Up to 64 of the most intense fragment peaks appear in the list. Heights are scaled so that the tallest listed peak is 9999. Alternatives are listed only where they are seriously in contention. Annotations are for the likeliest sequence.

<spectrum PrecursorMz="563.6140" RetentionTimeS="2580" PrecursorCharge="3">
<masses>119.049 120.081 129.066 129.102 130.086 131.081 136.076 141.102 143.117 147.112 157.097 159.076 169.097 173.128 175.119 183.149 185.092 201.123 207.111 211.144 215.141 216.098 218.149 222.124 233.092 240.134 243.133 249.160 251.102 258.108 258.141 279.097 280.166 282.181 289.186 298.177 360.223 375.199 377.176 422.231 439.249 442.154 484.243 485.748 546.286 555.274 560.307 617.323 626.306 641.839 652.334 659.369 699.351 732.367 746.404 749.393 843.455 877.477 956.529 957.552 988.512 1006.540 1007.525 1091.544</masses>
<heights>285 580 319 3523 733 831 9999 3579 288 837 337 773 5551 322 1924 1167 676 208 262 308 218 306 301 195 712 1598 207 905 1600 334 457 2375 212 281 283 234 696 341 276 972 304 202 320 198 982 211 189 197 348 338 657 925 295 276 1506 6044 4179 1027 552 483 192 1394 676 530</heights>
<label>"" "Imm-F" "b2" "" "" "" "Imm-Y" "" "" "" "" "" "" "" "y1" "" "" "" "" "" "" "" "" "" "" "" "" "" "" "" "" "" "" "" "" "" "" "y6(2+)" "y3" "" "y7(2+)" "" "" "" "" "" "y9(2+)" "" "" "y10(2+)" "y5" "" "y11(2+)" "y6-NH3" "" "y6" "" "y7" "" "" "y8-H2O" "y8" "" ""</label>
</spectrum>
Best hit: GAYDYIEKPFKSDR
Chance of being right: 99%
PTMs: none | Theoretical neutral mass: 1687.8206 Da | Share of listed intensity explained: 36% | Cleavages seen: 10 of 13 | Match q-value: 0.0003 | Protein: Two-component system, NtrC family, nitrogen regulation response regulator NtrX (SAMN04488557_4015, A0A1I7NWG6) | Neutral mass: 1687.820 Da

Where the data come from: Sample from Hyphomicrobium sp. MC8b. Sample details: strain: MC8b; material: cells; medium: mineral minimal medium; time: exponential phase; genome: PRJEB40967. The proteins had been digested by trypsin. Instrument used: Q Exactive HF.